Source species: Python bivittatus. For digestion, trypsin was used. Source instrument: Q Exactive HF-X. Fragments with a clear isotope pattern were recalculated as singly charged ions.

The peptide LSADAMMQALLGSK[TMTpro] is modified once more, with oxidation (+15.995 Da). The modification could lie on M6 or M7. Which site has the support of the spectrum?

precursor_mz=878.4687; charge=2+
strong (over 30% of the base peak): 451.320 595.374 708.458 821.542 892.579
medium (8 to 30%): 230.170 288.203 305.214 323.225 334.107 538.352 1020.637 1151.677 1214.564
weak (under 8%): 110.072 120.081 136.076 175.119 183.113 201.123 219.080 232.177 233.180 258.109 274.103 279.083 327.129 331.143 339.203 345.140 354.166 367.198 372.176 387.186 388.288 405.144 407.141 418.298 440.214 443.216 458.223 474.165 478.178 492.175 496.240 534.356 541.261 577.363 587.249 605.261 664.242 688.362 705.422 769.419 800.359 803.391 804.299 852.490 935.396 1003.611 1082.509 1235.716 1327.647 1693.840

Compatible with b(6) at 605.261 and y(8) at 1151.677: M6. Not compatible: M7. The site of modification is M6; the peptide is LSADAM[Oxidation]MQALLGSK[TMTpro].

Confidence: confident, 99%
Marked peaks: 183.11: b(2)-H2O, 201.12: b(2), 219.08: int AM[Oxidation], 258.11: int ADA, 274.10: int SAD, 279.08: int M[Oxidation]M, 305.21: tag ion, 331.14: int MQA, 334.11: int DAM[Oxidation], 345.14: int SADA, 387.19: b(4), 405.14: int ADAM[Oxidation], 407.14: int M[Oxidation]MQ, 440.21: b(5)-H2O, 451.32: y(1), 458.22: b(5), 478.18: int AM[Oxidation]MQ, 538.35: y(2), 541.26: b(6)-CH4SO, 577.36: y(3)-H2O, 587.25: b(6)-H2O, 595.37: y(3), 605.26: b(6), 708.46: y(4), 800.36: b(8)-CH4SO, 821.54: y(5), 892.58: y(6), 935.40: b(9), 1003.61: y(7)-NH3, 1020.64: y(7), 1151.68: y(8)